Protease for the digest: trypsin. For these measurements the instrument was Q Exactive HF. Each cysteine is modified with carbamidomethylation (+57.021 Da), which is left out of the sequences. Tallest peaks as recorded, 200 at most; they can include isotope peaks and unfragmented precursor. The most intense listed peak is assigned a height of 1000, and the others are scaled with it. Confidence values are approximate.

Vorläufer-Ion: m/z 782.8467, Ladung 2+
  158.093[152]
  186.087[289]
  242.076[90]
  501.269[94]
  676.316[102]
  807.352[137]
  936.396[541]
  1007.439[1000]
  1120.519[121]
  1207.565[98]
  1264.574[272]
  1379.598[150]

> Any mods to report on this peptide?
No reportable modification.

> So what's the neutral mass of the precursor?
The expression (m/z − 1.00728) × 2 evaluates to 1563.679 Da.

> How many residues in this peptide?
Its length is 15 residues.

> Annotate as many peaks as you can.
158.093 is a2+, 186.087 is b2+, 676.316 is y6+, 807.352 is y7+, 936.396 is y8+, 1007.439 is y9+, 1120.519 is y10+, 1207.565 is y11+, 1264.574 is y12+, 1379.598 is y13+

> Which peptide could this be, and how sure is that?
1. NADGSIAEMCGNGIR (confidence 99%)

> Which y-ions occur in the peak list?
y6, y7, y8, y9, y10, y11, y12 and y13.

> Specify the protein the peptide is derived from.
Diaminopimelate epimerase (dapF, A0ACD4B236, Microbacterium maritypicum), residues 76 to 90.